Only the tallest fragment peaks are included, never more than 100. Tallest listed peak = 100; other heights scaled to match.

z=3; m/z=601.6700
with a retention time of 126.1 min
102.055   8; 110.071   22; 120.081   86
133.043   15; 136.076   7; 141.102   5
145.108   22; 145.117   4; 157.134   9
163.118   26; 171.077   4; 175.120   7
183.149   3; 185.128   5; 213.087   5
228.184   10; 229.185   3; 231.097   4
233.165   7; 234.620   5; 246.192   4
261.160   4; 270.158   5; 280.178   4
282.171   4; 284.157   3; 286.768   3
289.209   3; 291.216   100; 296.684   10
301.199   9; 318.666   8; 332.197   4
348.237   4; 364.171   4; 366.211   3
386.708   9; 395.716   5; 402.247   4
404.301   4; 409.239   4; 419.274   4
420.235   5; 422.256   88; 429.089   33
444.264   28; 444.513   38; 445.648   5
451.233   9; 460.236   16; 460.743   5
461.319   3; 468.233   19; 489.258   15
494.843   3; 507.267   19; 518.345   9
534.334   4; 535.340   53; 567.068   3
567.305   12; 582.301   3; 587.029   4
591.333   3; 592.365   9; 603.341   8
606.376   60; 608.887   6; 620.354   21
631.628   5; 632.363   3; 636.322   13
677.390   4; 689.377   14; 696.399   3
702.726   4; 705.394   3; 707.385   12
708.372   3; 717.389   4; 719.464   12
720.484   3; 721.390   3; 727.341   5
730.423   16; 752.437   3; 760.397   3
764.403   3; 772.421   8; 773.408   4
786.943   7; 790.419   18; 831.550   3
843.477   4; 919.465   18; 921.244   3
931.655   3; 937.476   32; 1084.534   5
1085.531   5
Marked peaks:
y1+ +K[iTRAQ4plex]: 291.216
y2+ +M: 422.256
y3+ +L: 535.340
y4+ +A: 606.376
y5+ +L: 719.464
b2+ +[iTRAQ4plex]-FQ: 420.235
b3+ +S: 507.267
b4+ +I: 620.354
b5+ +S: 707.385
b7+ +TE: 937.476
b8+ +F: 1084.534
b3-H2O+: 489.258
b5-H2O+: 689.377
b6-H2O+: 790.419
b7-H2O+: 919.465
internal-LA-CO: 157.134
internal-LA: 185.128
internal-TE-H2O: 213.087
internal-TE: 231.097
internal-FL-CO: 233.165
internal-FL: 261.160
internal-FLA: 332.197
imm. E: 102.055
imm. F: 120.081
tag ion: 145.108
b8+ 13C: 1085.531
Ranked matches:
#1 [iTRAQ4plex]-FQSISTEFLALMK[iTRAQ4plex], high, 99%
Formula: C78[13C]6H135N17[15N]2O22S; Monoisotopic mass: 1801.9892 Da; Explained intensity: 54%; Bonds covered: 10 of 12; Protein: Cytoplasmic dynein 1 heavy chain 1 (DYNC1H1, Q14204); Residues: 1568-1580; Organism: Homo sapiens; Measured neutral mass: 1801.988 Da

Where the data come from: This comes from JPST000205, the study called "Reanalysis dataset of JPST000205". The sample was prepared from Homo sapiens. Sample details: strain: HCT116; material: cells; health: colorectal cancer; itraq mix: metastatic clone (116, 117) vs non-metastatic parent clone (114, 115). The proteins were cleaved with trypsin. For these measurements the instrument was LTQ Orbitrap Velos.